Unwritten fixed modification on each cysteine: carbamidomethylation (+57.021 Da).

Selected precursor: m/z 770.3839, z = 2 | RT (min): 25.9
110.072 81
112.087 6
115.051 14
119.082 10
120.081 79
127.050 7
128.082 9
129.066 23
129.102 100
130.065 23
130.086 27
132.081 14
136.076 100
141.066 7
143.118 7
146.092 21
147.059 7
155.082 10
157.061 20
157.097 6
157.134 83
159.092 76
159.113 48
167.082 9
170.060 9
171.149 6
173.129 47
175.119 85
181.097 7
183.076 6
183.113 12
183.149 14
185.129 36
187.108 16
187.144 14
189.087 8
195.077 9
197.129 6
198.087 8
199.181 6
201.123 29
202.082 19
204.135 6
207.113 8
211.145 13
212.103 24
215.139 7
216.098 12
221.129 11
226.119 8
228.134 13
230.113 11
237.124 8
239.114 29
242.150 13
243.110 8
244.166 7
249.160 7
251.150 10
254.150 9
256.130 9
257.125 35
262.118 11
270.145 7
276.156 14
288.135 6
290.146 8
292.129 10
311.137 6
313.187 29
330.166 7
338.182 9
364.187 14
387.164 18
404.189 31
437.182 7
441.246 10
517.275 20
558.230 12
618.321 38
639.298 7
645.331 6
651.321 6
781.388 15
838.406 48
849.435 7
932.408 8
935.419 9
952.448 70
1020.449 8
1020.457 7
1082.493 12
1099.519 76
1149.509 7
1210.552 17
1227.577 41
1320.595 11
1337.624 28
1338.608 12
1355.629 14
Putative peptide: AIQQFNGYTINDR
Chance of being right: 0.99
Modifications: none | Calculated mass: 1538.7478 Da | Cleavages seen: 11 of 12 | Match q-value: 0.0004 | Protein's organism: Plasmodium falciparum | Neutral mass: 1538.753 Da | Residues whose order the peaks leave open: A1-I2
Assigned peaks:
- 112.087: imm. R-17
- 120.081: imm. F
- 136.076: imm. Y
- 157.134: a(2)
- 175.119: y(1)
- 185.129: b(2)
- 187.144: internal TI-28
- 197.129: internal TI-18
- 215.139: internal TI
- 228.134: internal IN
- 242.150: internal IQ
- 257.125: internal QQ
- 262.118: internal FN
- 290.146: y(2)
- 313.187: b(3)
- 387.164: y(3)-17
- 404.189: y(3)
- 441.246: b(4)
- 517.275: y(4)
- 618.321: y(5)
- 781.388: y(6)
- 838.406: y(7)
- 935.419: y(8)-17
- 952.448: y(8)
- 1082.493: y(9)-17
- 1099.519: y(9)
- 1210.552: y(10)-17
- 1227.577: y(10)
- 1337.624: y(11)-18
- 1338.608: y(11)-17
- 1355.629: y(11)

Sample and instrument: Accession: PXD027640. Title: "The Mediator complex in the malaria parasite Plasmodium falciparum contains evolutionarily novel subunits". The specimen is from Plasmodium falciparum 3D7. Experimental condition: strain: 3D7; genotype: PfMed31 HA-tagged; treatment: bait: PfMed31-HA. The enzyme used for digestion was trypsin. Spectrometer: Q Exactive.